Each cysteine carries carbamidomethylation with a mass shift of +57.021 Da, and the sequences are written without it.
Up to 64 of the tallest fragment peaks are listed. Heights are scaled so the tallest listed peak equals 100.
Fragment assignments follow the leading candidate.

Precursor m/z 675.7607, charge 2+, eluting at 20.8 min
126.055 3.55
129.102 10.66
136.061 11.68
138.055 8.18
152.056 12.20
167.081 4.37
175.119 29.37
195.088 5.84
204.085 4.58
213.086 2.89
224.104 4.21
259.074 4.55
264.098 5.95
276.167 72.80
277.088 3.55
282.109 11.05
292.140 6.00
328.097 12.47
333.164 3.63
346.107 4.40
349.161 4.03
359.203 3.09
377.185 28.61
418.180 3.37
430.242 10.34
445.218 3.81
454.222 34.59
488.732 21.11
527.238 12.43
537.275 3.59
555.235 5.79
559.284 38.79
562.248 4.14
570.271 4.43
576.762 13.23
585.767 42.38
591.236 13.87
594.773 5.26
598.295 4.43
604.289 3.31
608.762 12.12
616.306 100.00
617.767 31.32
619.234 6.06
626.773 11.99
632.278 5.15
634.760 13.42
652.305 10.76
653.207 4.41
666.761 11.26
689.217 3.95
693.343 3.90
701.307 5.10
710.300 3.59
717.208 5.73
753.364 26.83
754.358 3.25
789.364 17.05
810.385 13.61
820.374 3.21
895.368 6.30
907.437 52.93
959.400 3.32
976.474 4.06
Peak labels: y1 175.12 | y2 276.17 | y5 559.28 | y6 616.31 | y7 753.36 | y7 2+ 377.19 | y8 810.39 | y9 907.44 | y9 2+ 454.22 | b2 277.09 | y6-H2O 598.30 | y9-H2O 2+ 445.22 | y10-H3PO4 2+ 488.73 | y11-H3PO4 2+ 562.25 | b2-CH4SO 213.09 | b2-H2O 259.07 | b3-H3PO4 346.11 | b6-H2O 717.21 | parent-H3PO4 2+ 626.77 | parent-H2O 2+ 666.76 | internal-GH 195.09 | internal-PGH 292.14 | internal-PGHG 349.16
Putative IDs:
- EM[+15.9949]S[+79.9663]PGHGPGETR (confidence 99%)
Precursor mass error: -0.2 ppm | Backbone bonds with an ion: 8 of 11 | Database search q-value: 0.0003 | Taxon: Mus musculus | Order taken from the database: E1-M2, P8-E10

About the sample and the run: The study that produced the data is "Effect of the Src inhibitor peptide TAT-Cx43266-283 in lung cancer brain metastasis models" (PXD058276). Organism: Mus musculus. Sample conditions: extract: phosphopeptides (titanium dioxide enrichment). The peptides result from digestion with trypsin. Acquired on Q Exactive.